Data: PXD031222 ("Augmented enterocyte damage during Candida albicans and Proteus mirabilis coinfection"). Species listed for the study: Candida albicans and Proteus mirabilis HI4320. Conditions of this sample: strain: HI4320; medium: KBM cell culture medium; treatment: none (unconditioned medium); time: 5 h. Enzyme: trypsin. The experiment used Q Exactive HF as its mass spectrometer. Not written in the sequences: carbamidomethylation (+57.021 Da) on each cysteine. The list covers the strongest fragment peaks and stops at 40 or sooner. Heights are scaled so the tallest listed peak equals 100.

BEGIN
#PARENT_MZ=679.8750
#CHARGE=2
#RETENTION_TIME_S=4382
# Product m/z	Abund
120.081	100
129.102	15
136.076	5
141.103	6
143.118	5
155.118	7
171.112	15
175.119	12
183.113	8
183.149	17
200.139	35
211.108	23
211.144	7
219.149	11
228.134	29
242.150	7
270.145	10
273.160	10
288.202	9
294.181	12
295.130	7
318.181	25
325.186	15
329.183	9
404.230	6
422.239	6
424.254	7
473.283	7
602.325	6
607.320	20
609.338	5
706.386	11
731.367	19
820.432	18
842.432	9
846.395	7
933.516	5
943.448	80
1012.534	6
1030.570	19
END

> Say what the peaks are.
[(120.081, "Imm-F"), (129.102, "y1-H2O"), (183.149, "PI-CO internal"), (200.139, "a2"), (211.108, "b2-NH3"), (211.144, "PI internal"), (228.134, "b2"), (294.181, "y2"), (325.186, "PIN internal"), (329.183, "b3"), (404.230, "y3-H2O"), (422.239, "y3"), (424.254, "PINV internal"), (607.320, "y5"), (609.338, "PINVGQ internal"), (706.386, "y6"), (820.432, "y7"), (933.516, "y8"), (1030.570, "y9")]

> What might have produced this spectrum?
NLTPINVGQQFK
Match confidence: 99%
Likely also present: IGFVPDEEQGLR, 2+, precursor 680.35. Ions: b2 171.112, y1 175.119, y2 288.202, b3 318.181, y4 473.283, y5 602.325, y6 731.367, y7 846.395, y8 943.448